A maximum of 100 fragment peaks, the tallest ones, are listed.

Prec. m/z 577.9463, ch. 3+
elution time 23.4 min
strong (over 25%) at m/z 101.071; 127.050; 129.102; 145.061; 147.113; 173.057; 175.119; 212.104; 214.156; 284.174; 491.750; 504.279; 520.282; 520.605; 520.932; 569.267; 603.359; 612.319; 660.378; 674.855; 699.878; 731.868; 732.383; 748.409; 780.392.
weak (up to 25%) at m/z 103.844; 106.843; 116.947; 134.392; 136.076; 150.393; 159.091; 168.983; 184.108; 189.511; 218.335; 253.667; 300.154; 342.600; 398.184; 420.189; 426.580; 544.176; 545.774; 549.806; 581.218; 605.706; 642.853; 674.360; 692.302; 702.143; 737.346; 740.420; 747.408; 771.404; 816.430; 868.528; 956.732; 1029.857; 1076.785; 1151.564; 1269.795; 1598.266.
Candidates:
1. GDPNWFM[+15.9949]KKAQEHK | 0.90
Elemental formula: C77H114N22O22S | Error: -1.6 ppm | Share of listed intensity explained: 37% | Backbone bonds with an ion: 7 of 13 | Taxon: Homo sapiens | Neutral mass: 1730.817 Da | Order not shown by the fragments: G1-D2, W5-K8, A10-E12
What each peak is: 101.071 = Q immonium, 129.102 = y_1-H2O, 145.061 = a_2, 147.113 = y_1, 159.091 = W immonium, 173.057 = b_2, 284.174 = y_2, 398.184 = PNW internal, 520.605 = y_12(3+), 612.319 = y_5, 642.853 = y_10-CH4SO(2+), 674.855 = y_10(2+), 731.868 = y_11(2+), 740.420 = y_6, 771.404 = y_12-H2O(2+), 780.392 = y_12(2+)

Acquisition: Derived from Homo sapiens. Proteins were subjected to digestion with trypsin. Fragment ions were generated by HCD.